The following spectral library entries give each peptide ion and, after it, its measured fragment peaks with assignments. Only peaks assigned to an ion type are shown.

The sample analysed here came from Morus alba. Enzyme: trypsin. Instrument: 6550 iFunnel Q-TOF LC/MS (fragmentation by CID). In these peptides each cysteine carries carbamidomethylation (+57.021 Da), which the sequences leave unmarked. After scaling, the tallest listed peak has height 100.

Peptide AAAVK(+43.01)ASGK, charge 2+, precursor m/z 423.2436
Mz=115.086, intensity=77.4, ion=a2+
Mz=143.080, intensity=54.9, ion=b2+
Mz=204.131, intensity=25.5, ion=y2+
Mz=285.191, intensity=28.6, ion=a4+
Mz=313.182, intensity=21.2, ion=b4+
Mz=352.206, intensity=100.0, ion=y7++
Mz=362.198, intensity=41.5, ion=y4+
Mz=414.733, intensity=21.7, ion=precursor-NH3++
Mz=533.307, intensity=59.0, ion=y5+
Mz=632.370, intensity=18.9, ion=y6+
Mz=703.408, intensity=49.1, ion=y7+
Estimated probability: 85%